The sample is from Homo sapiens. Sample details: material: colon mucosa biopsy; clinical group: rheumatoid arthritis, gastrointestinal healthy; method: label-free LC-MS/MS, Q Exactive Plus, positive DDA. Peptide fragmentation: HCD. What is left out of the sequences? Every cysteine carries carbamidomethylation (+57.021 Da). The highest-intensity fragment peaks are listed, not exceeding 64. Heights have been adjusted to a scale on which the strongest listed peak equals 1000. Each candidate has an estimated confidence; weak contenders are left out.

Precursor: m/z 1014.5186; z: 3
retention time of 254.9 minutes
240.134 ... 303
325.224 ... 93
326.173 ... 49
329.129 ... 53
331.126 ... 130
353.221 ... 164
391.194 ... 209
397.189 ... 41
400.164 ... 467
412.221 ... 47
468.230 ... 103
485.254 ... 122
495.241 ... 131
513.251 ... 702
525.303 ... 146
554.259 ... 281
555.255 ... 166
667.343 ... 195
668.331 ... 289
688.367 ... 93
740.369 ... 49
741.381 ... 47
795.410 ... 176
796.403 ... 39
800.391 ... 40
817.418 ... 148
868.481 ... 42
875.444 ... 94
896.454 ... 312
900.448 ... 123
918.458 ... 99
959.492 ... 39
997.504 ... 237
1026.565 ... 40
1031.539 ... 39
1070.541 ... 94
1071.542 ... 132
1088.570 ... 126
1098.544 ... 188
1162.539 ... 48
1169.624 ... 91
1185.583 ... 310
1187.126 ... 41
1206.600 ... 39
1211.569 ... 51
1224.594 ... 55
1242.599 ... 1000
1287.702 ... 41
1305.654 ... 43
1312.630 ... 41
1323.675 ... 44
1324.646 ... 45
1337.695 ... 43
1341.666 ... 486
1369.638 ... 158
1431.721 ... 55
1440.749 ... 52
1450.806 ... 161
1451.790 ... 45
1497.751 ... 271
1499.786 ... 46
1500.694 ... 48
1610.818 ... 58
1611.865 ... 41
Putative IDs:
1) CPAALPLSNLYETLGVVGSTTTQLYTDR as its M+1 isotope, 90%
Calculated monoisotopic mass: 3039.5223 Da; Share of listed intensity explained: 68%; Cleavages seen: 16 of 27; From protein: Transforming growth factor-beta-induced protein ig-h3 (TGFBI, Q15582); Taxon: Homo sapiens; Observed mass: 3040.534 Da (M+1 peak); Order taken from the database: C1-A3, P6-T13, T26-R28
Peak annotations: 240.134: int(PAA) | 329.129: b3 | 353.221: int(PAAL) | 391.194: y3 | 400.164: b4 | 412.221: int(PLSN) | 485.254: a5 | 495.241: b5-18 | 513.251: b5 | 525.303: int(PLSNL) | 554.259: y4 | 667.343: y5 | 688.367: int(PLSNLY) | 740.369: y14-18(2+) | 795.410: y6 | 896.454: y7 | 997.504: y8 | 1098.544: y9 | 1185.583: y10 | 1224.594: y11-18 | 1242.599: y11 | 1312.630: b12-17 | 1323.675: y12-18 | 1324.646: y12-17 | 1341.666: y12 | 1440.749: y13 | 1497.751: y14 | 1610.818: y15